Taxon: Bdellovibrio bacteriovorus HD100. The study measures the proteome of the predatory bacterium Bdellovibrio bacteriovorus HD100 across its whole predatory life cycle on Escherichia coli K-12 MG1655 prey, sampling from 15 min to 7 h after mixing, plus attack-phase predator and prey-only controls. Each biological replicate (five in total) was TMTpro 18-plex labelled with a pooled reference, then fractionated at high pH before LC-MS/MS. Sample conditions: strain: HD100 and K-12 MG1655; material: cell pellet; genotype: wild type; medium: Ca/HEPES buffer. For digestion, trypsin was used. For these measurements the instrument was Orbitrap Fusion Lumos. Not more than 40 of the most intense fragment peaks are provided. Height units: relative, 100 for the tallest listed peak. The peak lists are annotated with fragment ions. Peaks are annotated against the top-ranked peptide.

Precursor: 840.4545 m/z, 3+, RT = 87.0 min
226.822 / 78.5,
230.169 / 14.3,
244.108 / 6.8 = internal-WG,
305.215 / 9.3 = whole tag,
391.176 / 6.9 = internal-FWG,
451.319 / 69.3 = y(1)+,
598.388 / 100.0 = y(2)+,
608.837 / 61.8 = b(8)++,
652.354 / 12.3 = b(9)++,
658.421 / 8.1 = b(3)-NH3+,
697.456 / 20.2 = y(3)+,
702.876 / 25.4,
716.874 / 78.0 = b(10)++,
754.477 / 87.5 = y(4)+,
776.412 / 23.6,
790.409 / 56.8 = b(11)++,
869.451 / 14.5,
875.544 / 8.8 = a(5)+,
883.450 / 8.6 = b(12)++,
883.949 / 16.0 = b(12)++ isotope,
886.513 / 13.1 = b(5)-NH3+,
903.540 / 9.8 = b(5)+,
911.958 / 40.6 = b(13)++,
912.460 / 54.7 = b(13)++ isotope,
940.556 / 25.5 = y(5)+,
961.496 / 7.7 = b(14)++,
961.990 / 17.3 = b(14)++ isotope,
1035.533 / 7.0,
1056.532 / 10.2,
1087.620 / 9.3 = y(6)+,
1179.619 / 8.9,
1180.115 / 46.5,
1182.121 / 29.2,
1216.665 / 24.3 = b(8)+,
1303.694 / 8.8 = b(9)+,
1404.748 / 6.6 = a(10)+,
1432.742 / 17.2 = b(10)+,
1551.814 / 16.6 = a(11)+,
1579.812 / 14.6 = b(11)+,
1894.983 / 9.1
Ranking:
- [TMTpro]-TRLPMPTDSEFWGVFK[TMTpro] (0.99)
Mods: a TMTpro tag on the N-terminus and a TMTpro tag on K16; Molecular formula: C105[13C]14H181N23[15N]4O30S; Explained intensity: 75%; From protein: Prolyl oligopeptidase family protein (Bd3466, Q6MHS4); Position in protein: 280-295